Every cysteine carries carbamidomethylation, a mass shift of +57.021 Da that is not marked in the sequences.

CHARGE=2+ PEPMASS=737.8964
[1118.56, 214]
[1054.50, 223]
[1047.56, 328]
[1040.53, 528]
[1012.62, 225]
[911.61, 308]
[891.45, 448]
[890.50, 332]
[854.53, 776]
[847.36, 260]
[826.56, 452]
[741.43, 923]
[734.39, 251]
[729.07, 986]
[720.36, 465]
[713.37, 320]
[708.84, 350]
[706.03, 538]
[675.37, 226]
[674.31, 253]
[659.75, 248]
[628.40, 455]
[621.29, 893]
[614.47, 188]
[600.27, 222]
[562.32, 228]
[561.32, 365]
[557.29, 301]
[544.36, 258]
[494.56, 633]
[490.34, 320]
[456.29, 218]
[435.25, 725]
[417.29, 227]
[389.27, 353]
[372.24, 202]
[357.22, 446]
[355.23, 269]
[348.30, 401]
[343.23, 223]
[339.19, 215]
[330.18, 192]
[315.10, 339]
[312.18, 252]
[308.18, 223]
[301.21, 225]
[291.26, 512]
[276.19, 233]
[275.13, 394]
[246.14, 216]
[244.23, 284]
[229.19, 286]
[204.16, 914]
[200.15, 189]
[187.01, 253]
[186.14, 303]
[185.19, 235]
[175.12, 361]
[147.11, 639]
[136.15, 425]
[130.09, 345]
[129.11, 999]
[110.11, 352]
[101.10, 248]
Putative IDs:
1. RGETIALIGESGSGK (0.99)
Formula: C61H107N19O23; Calculated mass: 1473.7787 Da; Error: -0.3 ppm; Intensity explained: 49%; Backbone bonds with an ion: 11 of 14; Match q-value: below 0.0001
Annotation:
[1118.56, 214] "unknown"
[1054.50, 223] "unknown"
[1047.56, 328] "unknown"
[1040.53, 528] "b10"
[1012.62, 225] "a10"
[911.61, 308] "b9"
[891.45, 448] "unknown"
[890.50, 332] "unknown"
[854.53, 776] "b8"
[847.36, 260] "y9"
[826.56, 452] "unknown"
[741.43, 923] "b7"
[734.39, 251] "y8"
[729.07, 986] "precursor-H2O++"
[720.36, 465] "unknown"
[713.37, 320] "unknown"
[708.84, 350] "unknown"
[706.03, 538] "unknown"
[675.37, 226] "unknown"
[674.31, 253] "unknown"
[659.75, 248] "unknown"
[628.40, 455] "b6"
[621.29, 893] "y7"
[614.47, 188] "unknown"
[600.27, 222] "a6"
[562.32, 228] "unknown"
[561.32, 365] "unknown"
[557.29, 301] "b5"
[544.36, 258] "unknown"
[494.56, 633] "unknown"
[490.34, 320] "unknown"
[456.29, 218] "b9++"
[435.25, 725] "y5"
[417.29, 227] "y5-H2O"
[389.27, 353] "unknown"
[372.24, 202] "unknown"
[357.22, 446] "unknown"
[355.23, 269] "unknown"
[348.30, 401] "y4"
[343.23, 223] "b3"
[339.19, 215] "unknown"
[330.18, 192] "y4-H2O"
[315.10, 339] "a3"
[312.18, 252] "unknown"
[308.18, 223] "unknown"
[301.21, 225] "unknown"
[291.26, 512] "y3"
[276.19, 233] "unknown"
[275.13, 394] "unknown"
[246.14, 216] "unknown"
[244.23, 284] "unknown"
[229.19, 286] "unknown"
[204.16, 914] "y2"
[200.15, 189] "unknown"
[187.01, 253] "unknown"
[186.14, 303] "a2"
[185.19, 235] "unknown"
[175.12, 361] "unknown"
[147.11, 639] "y1"
[136.15, 425] "unknown"
[130.09, 345] "unknown"
[129.11, 999] "a1"
[110.11, 352] "unknown"
[101.10, 248] "unknown"

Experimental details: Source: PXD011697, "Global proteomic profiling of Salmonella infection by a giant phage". Source species: Salmonella phage SPN3US. Experimental condition: material: cells; medium: M9CA medium with glucose. The protein sample was treated with trypsin for digestion. Note that the instrument was Orbitrap Fusion Lumos. MS2 resolution: low (0.5 m/z tolerance).